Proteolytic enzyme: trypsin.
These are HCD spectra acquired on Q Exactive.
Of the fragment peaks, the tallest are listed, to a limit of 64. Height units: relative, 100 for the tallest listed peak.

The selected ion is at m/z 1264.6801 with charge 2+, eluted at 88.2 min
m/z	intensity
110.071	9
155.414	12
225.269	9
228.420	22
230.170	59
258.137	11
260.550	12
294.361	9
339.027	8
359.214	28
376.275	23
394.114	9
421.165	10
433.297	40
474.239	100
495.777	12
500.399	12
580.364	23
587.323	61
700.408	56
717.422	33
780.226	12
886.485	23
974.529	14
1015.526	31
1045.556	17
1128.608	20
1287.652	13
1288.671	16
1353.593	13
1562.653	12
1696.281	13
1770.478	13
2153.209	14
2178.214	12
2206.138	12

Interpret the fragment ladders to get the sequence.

The precursor, m/z 1264.6801 with charge state 2+, has neutral mass 2527.346 Da.

Start at 19.018 (water plus a proton) and follow the y series from the C-terminus:
y1 376.275: +357.257 = K(+229.16)
y2 433.297: +57.022 = G
y3 580.364: +147.067 = F
y4 717.422: +137.058 = H
y6 974.529: +257.107 = perhaps A + W, or E + Q (order unknown)
y7 1045.556: +71.027 = A
y9 1287.652: +242.096 = perhaps N + Q (order unknown)
Mass difference, last y ion to MH+: 1240.70 = a stretch of undetermined residues

Series: b; read from: N-terminus; start: a proton (1.007):
b1 359.214: +358.207 = E with the terminal +229.16
b2 474.239: +115.025 = D
b3 587.323: +113.084 = L/I
b4 700.408: +113.085 = L/I
b5 886.485: +186.077 = W
b6 1015.526: +129.041 = E
b7 1128.608: +113.082 = L/I

From b 1128.608, y 1287.652 and the neutral mass: 113.10 = L/I

These steps get as far as [TMT6plex]-EDLLWELL(242.096 Da)A(257.107 Da)HFGK[TMT6plex], leaving the gaps open. Leu and Ile weigh the same, so both are written L.

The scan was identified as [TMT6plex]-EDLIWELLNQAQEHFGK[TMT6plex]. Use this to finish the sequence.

NQ weighs 242.102, for the gap of 242.096.
QE weighs 257.101, for the gap of 257.107.
The peptide's calculated mass is 2527.348 Da.

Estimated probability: 0.99
Labelled peaks: 376.28 y1, 433.30 y2, 580.36 y3, 717.42 y4, 974.53 y6, 1045.56 y7, 1287.65 y9, 359.21 b1, 474.24 b2, 587.32 b3, 700.41 b4, 886.49 b5, 1015.53 b6, 1128.61 b7, 110.07 imm H, 230.17 cleaved tag